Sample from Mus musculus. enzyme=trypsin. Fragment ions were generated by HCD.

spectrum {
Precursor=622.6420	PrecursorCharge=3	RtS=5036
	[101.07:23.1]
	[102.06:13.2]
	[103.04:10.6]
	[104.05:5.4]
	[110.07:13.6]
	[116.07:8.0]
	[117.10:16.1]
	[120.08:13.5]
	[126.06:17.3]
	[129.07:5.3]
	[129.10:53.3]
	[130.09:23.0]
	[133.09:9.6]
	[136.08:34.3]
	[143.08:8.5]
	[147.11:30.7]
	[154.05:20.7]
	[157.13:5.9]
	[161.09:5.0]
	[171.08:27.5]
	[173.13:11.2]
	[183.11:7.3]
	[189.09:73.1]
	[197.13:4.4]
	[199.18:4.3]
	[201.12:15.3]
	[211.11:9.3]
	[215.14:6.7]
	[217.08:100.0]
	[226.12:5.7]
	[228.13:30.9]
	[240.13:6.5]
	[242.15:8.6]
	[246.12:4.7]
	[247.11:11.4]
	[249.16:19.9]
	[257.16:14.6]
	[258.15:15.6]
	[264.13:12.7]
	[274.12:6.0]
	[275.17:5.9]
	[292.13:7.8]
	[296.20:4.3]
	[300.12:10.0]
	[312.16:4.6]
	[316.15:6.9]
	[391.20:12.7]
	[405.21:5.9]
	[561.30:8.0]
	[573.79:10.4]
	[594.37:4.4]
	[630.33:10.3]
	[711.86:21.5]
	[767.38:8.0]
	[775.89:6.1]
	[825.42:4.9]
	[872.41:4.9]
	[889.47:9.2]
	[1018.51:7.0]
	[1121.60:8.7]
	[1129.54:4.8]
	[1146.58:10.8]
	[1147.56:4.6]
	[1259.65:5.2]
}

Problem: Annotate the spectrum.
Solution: 147.11 is y1 | 275.17 is y2 | 889.47 is y7 | 1018.51 is y8 | 1146.58 is y9 | 573.79 is y9^2+ | 1259.65 is y10 | 630.33 is y10^2+ | 711.86 is y11^2+ | 775.89 is y12^2+ | 825.42 is y13^2+ | 217.08 is b2 | 316.15 is b3 | 129.10 is y1-H2O | 130.09 is y1-NH3 | 257.16 is y2-H2O | 258.15 is y2-NH3 | 1129.54 is y9-NH3 | 767.38 is y12-NH3^2+ | 189.09 is a2 | 228.13 is VQ internal | 242.15 is IQ internal | 264.13 is QY-CO internal | 292.13 is QY internal | 391.20 is VQY internal | 405.21 is QYI internal | 101.07 is Q immonium | 102.06 is E immonium | 136.08 is Y immonium

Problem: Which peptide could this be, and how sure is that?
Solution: SEVQYIQEARNC[Carbamidomethyl]LQK (0.99)

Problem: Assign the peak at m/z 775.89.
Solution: The signal at m/z 775.89 corresponds to y12^2+, namely the last 12 residues (QYIQEARNCLQK), charge 2+.

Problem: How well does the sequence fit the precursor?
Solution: By calculation the m/z is 622.6440, which means an error of -3.2 ppm.

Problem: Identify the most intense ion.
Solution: m/z: 217.08 | Ion: b2 | Description: the first 2 residues (SE), charge 1+